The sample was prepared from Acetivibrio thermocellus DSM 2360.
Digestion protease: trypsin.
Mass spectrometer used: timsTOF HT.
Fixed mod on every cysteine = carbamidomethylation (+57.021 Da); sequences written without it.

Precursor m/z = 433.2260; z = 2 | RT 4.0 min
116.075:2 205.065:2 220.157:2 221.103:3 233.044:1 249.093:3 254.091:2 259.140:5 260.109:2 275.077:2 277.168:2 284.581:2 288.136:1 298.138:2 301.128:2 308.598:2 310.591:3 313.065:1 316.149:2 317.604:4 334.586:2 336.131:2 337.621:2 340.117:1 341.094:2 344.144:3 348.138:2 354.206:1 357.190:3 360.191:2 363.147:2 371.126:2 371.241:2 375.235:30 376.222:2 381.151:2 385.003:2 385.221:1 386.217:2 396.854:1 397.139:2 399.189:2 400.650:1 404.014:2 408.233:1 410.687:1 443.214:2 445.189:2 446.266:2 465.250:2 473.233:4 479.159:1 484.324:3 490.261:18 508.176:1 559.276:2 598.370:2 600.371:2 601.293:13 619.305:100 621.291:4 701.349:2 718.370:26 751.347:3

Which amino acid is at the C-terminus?
Residue: arginine (R).

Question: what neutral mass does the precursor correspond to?
(m/z − 1.00728) × 2 = 864.437 Da.

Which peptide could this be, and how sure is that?
FVEDVTR - 95%

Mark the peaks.
y2-NH3 at 259.140, int(DVT-H2O) at 298.138, int(DVT) at 316.149, int(VED) at 344.144, y3 at 375.235, int(VEDV) at 443.214, int(EDVT) at 445.189, y4-NH3 at 473.233, y4 at 490.261, y5-H2O at 601.293, y5 at 619.305, y6-NH3 at 701.349, y6 at 718.370

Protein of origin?
Pyrophosphate--fructose 6-phosphate 1-phosphotransferase (pfp, A3DCA6), residues 225 to 231.

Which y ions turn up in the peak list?
y3, y4, y5 and y6.

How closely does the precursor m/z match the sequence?
Compared with the calculated m/z (433.2243), the error amounts to +3.8 ppm.